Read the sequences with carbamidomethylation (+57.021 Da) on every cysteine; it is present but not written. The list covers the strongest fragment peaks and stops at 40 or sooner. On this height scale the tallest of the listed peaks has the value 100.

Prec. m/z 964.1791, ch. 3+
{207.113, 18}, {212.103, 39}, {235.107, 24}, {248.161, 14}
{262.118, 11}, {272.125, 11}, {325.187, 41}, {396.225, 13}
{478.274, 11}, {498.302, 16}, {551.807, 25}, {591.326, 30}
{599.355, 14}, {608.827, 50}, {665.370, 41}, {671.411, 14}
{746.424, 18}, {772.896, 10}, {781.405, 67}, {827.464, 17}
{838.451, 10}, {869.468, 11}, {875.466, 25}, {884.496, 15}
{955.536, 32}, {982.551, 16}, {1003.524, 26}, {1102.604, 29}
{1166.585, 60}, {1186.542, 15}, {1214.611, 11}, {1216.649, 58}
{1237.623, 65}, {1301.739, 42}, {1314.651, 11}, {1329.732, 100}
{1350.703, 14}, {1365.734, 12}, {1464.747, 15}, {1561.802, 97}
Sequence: YALSRPPVAFNLPNIAYQEFTHLTK (very high, 99%)
Elemental formula: C136H204N34O36
Matched intensity: 90%
Protein's organism: Psylliodes chrysocephalus
Observed mass: 2889.515 Da
Fragment annotation: 1329.732 b12 | 1561.802 y13 | 781.405 y13 2+ | 1237.623 y10 | 1166.585 y9 | 1216.649 b11 | 608.827 b11 2+ | 1301.739 a12 | 665.370 b12 2+ | 325.187 internal-NLP | 212.103 internal-PN | 955.536 b9 | 591.326 b5 | 1102.604 b10 | 1003.524 y8 | 875.466 y7 | 551.807 b10 2+ | 235.107 b2 | 207.113 a2 | 746.424 y6 | 827.464 b15 2+ | 498.302 y4 | 884.496 b8 | 1464.747 y12 | 1350.703 y11 | 248.161 y2 | 599.355 y5 | 396.225 internal-PNIA | 478.274 b9 2+ | 262.118 internal-FN | 772.896 y13-NH3 2+

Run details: The biological source of the sample is Psylliodes chrysocephalus. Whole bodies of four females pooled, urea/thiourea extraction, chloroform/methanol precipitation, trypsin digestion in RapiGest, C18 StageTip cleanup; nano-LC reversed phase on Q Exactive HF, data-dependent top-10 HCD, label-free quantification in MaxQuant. Recorded for this sample: material: whole body, adult females (pool of 4). Protease for the digest: trypsin. The experiment used HCD for fragmentation.